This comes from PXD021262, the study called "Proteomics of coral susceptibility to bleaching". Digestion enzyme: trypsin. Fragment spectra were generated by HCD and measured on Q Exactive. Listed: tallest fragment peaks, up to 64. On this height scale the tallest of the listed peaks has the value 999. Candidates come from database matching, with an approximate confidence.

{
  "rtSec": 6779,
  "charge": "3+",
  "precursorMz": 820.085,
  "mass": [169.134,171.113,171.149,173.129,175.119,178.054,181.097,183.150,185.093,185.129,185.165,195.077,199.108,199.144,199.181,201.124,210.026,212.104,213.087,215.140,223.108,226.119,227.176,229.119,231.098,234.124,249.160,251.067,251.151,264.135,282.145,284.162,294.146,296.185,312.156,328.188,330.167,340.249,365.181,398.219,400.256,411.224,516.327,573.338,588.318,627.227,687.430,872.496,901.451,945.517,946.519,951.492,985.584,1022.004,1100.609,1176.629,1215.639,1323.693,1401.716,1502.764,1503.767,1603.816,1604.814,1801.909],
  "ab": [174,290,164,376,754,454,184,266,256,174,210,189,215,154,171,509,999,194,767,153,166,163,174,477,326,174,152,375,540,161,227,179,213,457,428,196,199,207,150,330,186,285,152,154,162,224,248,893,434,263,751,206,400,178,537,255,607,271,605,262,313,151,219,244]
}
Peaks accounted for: 872.496 y8; 213.087 b2-H2O; 175.119 y1; 1215.639 y11; 1401.716 y12; 1100.609 y10; 312.156 b3-H2O; 985.584 y9; 231.098 b2; 1503.767 y13 13C; 411.224 b4-H2O; 1502.764 y13; 1801.909 y16; 1604.814 y14 13C; 330.167 b3; 328.188 int. VVE; 516.327 y4; 1603.816 y14
Match: ETVVEVPTTTWDDIGGLENVKR 99%
Modifications: none
Molecular formula: C107H172N28O38
Share of listed intensity explained: 37%
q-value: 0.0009
Order not fixed by the main ion series: E1-T2, V4-V6, P7-T8, G15-E18, N19-K21